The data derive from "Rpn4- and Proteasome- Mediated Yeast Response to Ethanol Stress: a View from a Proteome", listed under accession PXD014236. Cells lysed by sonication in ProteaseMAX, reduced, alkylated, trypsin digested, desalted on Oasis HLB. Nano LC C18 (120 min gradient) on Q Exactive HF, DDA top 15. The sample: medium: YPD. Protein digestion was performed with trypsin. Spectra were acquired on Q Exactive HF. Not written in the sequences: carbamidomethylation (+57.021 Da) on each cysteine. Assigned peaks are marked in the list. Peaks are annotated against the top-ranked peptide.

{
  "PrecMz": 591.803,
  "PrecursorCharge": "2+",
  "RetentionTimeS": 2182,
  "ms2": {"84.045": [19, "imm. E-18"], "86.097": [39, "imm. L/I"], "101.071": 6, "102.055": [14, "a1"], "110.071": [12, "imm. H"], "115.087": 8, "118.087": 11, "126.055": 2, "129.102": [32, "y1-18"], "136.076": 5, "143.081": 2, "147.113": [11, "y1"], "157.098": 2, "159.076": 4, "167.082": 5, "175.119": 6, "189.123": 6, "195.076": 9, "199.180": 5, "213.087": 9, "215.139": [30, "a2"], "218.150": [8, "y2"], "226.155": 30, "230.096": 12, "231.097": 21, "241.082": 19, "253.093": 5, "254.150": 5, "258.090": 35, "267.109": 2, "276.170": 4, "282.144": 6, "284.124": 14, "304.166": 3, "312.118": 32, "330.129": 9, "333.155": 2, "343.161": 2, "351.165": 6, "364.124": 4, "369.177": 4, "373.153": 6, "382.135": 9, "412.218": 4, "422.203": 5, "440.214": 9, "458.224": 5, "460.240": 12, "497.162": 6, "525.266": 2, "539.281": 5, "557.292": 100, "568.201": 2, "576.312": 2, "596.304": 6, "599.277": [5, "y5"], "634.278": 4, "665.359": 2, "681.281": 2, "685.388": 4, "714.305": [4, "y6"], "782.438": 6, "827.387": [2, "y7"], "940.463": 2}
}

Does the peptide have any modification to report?
No, none.

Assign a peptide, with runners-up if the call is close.
1. EILLDHEDAK | 99%

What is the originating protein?
Phosphopantothenoylcysteine decarboxylase subunit SIS2 (SIS2, P36024), residues 30 to 39.